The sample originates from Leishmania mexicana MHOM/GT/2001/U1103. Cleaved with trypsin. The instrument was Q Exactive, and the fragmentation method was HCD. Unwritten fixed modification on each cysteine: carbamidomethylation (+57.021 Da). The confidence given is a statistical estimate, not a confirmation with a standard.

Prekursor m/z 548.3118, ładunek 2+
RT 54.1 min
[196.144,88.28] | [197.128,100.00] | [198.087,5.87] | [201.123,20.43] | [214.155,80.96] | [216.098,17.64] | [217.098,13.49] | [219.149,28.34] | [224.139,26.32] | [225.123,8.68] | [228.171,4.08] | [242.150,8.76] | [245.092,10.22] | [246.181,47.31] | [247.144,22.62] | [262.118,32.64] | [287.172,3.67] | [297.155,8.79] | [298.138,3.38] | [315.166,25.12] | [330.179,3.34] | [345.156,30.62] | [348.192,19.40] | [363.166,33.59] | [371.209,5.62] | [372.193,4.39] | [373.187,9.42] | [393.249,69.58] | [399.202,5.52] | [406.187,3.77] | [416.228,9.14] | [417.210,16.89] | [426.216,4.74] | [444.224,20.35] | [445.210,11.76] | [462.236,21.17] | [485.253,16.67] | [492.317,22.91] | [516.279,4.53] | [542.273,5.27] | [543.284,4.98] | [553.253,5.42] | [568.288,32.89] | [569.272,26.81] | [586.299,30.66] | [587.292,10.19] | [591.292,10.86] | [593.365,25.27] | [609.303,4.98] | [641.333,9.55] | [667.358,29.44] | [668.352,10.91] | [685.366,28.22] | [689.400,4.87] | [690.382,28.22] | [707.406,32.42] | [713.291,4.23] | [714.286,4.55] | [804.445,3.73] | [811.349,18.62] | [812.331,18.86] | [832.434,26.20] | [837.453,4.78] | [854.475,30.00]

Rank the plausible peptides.
QIFNTVFVK (near certain, 99%)

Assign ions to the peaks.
{"a2+": 214.16, "b2-H2O+": 224.14, "b2-NH3+": 225.12, "y2-H2O+": 228.17, "b2+": 242.15, "y2+": 246.18, "int(NTV-H2O)": 297.16, "int(NTV)": 315.17, "int(TVF-H2O)": 330.18, "int(FNT-H2O)": 345.16, "int(TVF)": 348.19, "int(FNT)": 363.17, "b3-H2O+": 371.21, "b3-NH3+": 372.19, "y3+": 393.25, "int(FNTV)": 462.24, "b4-H2O+": 485.25, "y4+": 492.32, "b5-H2O+": 586.30, "y5+": 593.37, "b6-H2O+": 685.37, "y6-H2O+": 689.40, "y6-NH3+": 690.38, "y6+": 707.41, "b7-H2O+": 832.43, "y7-NH3+": 837.45, "y7+": 854.48}

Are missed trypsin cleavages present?
No site was missed.

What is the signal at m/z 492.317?
Ion y4+ is the peak at m/z 492.317: the last 4 residues (VFVK), charge 1+.

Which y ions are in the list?
y2, y3, y4, y5, y6 and y7.

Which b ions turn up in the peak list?
b2.